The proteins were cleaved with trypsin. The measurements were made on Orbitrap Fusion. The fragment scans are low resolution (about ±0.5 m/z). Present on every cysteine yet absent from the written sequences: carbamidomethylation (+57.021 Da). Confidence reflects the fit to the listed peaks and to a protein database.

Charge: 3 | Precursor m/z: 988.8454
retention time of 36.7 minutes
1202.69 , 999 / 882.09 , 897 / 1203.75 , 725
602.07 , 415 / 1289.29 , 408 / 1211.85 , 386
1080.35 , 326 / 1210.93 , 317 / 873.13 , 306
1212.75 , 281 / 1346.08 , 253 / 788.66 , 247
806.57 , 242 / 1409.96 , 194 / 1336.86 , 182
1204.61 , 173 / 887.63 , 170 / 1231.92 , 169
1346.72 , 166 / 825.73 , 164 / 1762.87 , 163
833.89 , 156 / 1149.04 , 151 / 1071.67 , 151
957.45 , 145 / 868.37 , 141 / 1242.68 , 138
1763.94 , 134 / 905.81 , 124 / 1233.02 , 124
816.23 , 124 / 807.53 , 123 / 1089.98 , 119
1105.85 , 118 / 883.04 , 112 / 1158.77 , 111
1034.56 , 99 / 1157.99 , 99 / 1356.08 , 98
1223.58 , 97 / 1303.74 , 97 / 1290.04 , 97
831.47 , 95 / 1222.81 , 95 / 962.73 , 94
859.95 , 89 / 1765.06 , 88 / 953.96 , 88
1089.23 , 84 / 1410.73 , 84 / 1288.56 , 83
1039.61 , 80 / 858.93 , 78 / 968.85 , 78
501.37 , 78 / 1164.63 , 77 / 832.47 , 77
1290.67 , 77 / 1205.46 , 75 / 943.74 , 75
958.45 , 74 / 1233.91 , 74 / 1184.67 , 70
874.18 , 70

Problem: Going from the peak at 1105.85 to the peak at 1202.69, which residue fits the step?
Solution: Subtraction gives 96.84, which matches the residue mass of proline (P) (97.05).

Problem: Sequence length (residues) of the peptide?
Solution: Residue count: 27.

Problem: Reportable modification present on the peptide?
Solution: No reportable modification.

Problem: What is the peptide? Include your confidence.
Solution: YIILFGVPDEKDAEATPAFVDDGIIQK
Certainty: 99%
Other candidates: none in contention

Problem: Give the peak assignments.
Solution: [(501.37, "y4"), (887.63, "y8"), (1034.56, "y9 +F"), (1105.85, "y10 +A"), (1202.69, "y11 +P"), (602.07, "y11^2"), (1303.74, "y12 +T"), (1080.35, "y20^2"), (1157.99, "y22^2 +GV"), (1231.92, "y23^2 +F"), (1288.56, "y24^2 +L"), (806.57, "b7"), (831.47, "b15^2"), (1762.87, "b16 +T"), (882.09, "b16^2"), (1039.61, "b19^2 +PAF"), (1089.23, "b20^2 +V"), (1289.29, "b24^2"), (1346.08, "b25^2 +I"), (1409.96, "b26^2 +Q"), (1184.67, "y11-H2O"), (1222.81, "y23-H2O^2"), (873.13, "b16-H2O^2"), (1336.86, "b25-H2O^2"), (807.53, "b7 M+1"), (1203.75, "y11 M+1"), (1763.94, "b16 M+1")]

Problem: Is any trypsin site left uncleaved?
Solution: Cleavage did not occur after K11; the total is 1.

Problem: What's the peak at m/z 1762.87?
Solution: Identity of m/z 1762.87: b16 - the first 16 residues (YIILFGVPDEKDAEAT), charge 1+.

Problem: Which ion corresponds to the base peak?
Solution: Identity of m/z 1202.69: y11 - the last 11 residues (PAFVDDGIIQK), charge 1+.

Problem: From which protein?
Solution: Delta-aminolevulinic acid dehydratase (B2M23_11555, A0AAC9QUQ0), residues 70 to 96; number of other genes with the same peptide: 1.